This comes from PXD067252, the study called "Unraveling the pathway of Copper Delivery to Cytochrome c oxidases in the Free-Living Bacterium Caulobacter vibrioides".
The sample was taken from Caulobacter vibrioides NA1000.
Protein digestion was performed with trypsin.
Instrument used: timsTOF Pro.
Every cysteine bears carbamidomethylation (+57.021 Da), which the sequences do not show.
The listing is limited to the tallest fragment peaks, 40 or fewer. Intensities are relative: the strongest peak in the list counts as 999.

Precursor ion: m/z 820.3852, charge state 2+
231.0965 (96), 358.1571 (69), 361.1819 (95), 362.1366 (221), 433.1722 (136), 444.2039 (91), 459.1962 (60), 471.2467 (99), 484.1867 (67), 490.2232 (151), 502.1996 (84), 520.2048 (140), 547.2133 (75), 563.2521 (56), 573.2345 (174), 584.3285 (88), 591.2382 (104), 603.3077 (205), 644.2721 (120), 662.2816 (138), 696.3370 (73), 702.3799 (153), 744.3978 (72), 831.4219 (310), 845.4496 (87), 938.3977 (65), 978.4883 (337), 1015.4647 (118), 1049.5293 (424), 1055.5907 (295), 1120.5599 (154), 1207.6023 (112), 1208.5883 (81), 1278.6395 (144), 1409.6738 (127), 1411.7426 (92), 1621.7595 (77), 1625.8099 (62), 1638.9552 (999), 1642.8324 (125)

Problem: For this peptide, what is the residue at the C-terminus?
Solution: Arginine, i.e. R.

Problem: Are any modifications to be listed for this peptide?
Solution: No reportable modification.

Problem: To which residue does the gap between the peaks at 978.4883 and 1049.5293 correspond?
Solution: Between the peaks lies a gap of 71.0410, matching alanine (A), for which the residue mass is 71.0371.

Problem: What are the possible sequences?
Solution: TEMASAAFEVLEDAR
Estimated probability: 99%
Not ruled out: none close

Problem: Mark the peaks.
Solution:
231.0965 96 b2+
358.1571 69 LED internal
361.1819 95 y3+
362.1366 221 b3+
433.1722 136 b4+
444.2039 91 none
459.1962 60 none
471.2467 99 EVLE internal
484.1867 67 none
490.2232 151 y4+
502.1996 84 b5-H2O+
520.2048 140 b5+
547.2133 75 none
563.2521 56 a6+
573.2345 174 b6-H2O+
584.3285 88 none
591.2382 104 b6+
603.3077 205 y5+
644.2721 120 b7-H2O+
662.2816 138 b7+
696.3370 73 y13-H2O++
702.3799 153 y6+
744.3978 72 none
831.4219 310 y7+
845.4496 87 none
938.3977 65 b9+
978.4883 337 y8+
1015.4647 118 none
1049.5293 424 y9+
1055.5907 295 none
1120.5599 154 y10+
1207.6023 112 y11+
1208.5883 81 none
1278.6395 144 y12+
1409.6738 127 y13+
1411.7426 92 none
1621.7595 77 none
1625.8099 62 none
1638.9552 999 none
1642.8324 125 none

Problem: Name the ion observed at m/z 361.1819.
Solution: At m/z 361.1819 the ion is y3+, which denotes the last 3 residues (DAR), charge 1+.

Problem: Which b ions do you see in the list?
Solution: b2, b3, b4, b5, b6, b7 and b9.

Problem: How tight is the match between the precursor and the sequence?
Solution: Calc. m/z 820.3852, error -0.1 ppm.

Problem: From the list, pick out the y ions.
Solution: y3, y4, y5, y6, y7, y8, y9, y10, y11, y12 and y13.